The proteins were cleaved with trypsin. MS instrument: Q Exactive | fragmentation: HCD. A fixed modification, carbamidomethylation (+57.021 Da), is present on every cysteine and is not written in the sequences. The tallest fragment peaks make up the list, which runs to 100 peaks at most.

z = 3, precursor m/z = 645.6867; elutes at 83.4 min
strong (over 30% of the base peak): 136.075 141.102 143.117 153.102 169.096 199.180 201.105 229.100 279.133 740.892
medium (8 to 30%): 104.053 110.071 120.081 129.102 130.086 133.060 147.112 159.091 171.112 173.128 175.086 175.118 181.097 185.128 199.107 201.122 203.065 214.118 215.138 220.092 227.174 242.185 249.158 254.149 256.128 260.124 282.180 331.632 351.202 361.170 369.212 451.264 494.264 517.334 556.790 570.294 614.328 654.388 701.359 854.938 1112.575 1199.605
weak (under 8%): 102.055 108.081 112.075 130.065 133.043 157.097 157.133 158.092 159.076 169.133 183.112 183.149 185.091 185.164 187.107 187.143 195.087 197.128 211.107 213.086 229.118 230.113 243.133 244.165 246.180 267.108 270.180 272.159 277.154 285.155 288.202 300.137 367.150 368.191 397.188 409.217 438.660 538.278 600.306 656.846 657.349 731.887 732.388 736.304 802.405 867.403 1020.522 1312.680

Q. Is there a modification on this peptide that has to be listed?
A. No modification to report.

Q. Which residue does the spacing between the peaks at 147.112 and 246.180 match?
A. The step is 99.068; valine (V) has residue mass 99.068 and matches it.

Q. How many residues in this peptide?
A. The peptide is 18 residues long.

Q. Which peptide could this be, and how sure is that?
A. LIPMPALSPTMEHGTIVK, probability 99%

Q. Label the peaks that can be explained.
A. 102.055 is imm E; 104.053 is imm M; 110.071 is imm H; 129.102 is y1-H2O+; 130.086 is y1-NH3+; 147.112 is y1+; 199.180 is a2+; 227.174 is b2+; 246.180 is y2+; 254.149 is int. ALS-H2O; 272.159 is int. ALS; 282.180 is int. PAL; 300.137 is int. MPA; 369.212 is int. PALS; 397.188 is int. PMPA; 409.217 is int. HGTI; 517.334 is y5+; 556.790 is y10++; 570.294 is y16+++; 600.306 is y11++; 654.388 is y6+; 656.846 is y12++; 657.349 is y12++ isotope; 731.887 is y14-H2O++; 732.388 is y14-H2O++ isotope; 740.892 is y14++; 854.938 is y16++; 1112.575 is y10+; 1199.605 is y11+; 1312.680 is y12+